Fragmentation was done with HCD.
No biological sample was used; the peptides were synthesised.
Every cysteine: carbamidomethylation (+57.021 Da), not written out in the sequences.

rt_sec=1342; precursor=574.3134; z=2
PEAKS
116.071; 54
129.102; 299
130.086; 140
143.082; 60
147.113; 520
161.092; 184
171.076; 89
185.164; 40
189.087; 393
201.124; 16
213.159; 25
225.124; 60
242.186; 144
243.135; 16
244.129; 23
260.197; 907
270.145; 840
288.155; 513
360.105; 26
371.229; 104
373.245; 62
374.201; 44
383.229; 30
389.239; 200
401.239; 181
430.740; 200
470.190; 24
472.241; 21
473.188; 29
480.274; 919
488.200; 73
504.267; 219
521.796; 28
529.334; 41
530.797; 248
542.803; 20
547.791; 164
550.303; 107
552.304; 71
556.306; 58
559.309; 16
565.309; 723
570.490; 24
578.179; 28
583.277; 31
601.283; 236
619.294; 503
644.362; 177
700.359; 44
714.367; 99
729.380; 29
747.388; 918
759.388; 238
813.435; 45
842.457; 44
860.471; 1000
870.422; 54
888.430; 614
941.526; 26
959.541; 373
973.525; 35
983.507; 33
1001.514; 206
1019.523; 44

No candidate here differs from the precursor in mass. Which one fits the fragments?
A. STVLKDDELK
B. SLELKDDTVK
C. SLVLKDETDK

STVLKDDELK (A). Matched ions (b and y): 20 for A, 4 for B and 4 for C.

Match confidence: secure
Fragment assignments:
mz,ion
129.102,y1-H2O
130.086,y1-NH3
147.113,y1
161.092,a2
171.076,b2-H2O
185.164,int(VL-CO)
189.087,b2
201.124,int(TV)
213.159,int(VL)
225.124,int(EL-H2O)
242.186,y2-H2O
243.135,int(EL)
244.129,int(KD)
260.197,y2
270.145,b3-H2O
288.155,b3
360.105,int(DDE)
371.229,y3-H2O
373.245,a4
374.201,y6++
383.229,b4-H2O
389.239,y3
401.239,b4
430.740,y7++
472.241,int(LKDD)
473.188,int(DDEL)
480.274,y8++
488.200,int(KDDE)
504.267,y4
521.796,y9-H2O++
529.334,b5
530.797,y9++
565.309,precursor-H2O++
601.283,y5-H2O
619.294,y5
644.362,b6
729.380,y6-H2O
747.388,y6
759.388,b7
842.457,y7-H2O
860.471,y7
870.422,b8-H2O
888.430,b8
941.526,y8-H2O
959.541,y8
973.525,a9
983.507,b9-H2O
1001.514,b9